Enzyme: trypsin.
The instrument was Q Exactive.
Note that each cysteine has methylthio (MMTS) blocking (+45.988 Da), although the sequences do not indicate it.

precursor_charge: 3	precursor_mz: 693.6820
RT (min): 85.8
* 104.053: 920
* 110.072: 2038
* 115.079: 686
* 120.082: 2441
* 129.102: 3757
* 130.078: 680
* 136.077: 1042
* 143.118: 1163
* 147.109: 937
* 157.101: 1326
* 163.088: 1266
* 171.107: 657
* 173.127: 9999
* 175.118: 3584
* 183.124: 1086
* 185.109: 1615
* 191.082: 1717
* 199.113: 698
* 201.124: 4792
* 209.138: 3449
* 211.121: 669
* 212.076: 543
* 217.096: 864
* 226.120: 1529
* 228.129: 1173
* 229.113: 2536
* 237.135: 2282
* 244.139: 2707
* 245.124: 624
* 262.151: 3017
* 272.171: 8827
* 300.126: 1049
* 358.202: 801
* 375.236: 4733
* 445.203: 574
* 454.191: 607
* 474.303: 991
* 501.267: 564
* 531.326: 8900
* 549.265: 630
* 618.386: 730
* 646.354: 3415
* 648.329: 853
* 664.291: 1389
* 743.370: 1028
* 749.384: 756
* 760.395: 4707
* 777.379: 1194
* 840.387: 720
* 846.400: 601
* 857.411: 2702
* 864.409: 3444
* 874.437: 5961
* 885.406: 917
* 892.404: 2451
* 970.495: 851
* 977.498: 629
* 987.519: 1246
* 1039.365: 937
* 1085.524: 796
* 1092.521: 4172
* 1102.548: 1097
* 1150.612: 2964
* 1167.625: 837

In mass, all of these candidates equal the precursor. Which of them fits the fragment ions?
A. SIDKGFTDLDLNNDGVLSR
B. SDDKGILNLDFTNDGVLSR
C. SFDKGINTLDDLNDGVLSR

The answer is A.

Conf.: very high
Peak labels: imm F 120.082 | a(2) 173.127 | y(1) 175.118 | b(2) 201.124 | y(2)-H2O 244.139 | y(2)-NH3 245.124 | y(2) 262.151 | y(3) 375.236 | y(4) 474.303 | b(5) 501.267 | y(5) 531.326 | y(6) 646.354 | b(6) 648.329 | y(7)-NH3 743.370 | b(7) 749.384 | y(7) 760.395 | b(8)-H2O 846.400 | y(8)-NH3 857.411 | b(8) 864.409 | y(8) 874.437 | y(9)-NH3 970.495 | b(9) 977.498 | y(9) 987.519 | y(10)-NH3 1085.524 | b(10) 1092.521 | y(10) 1102.548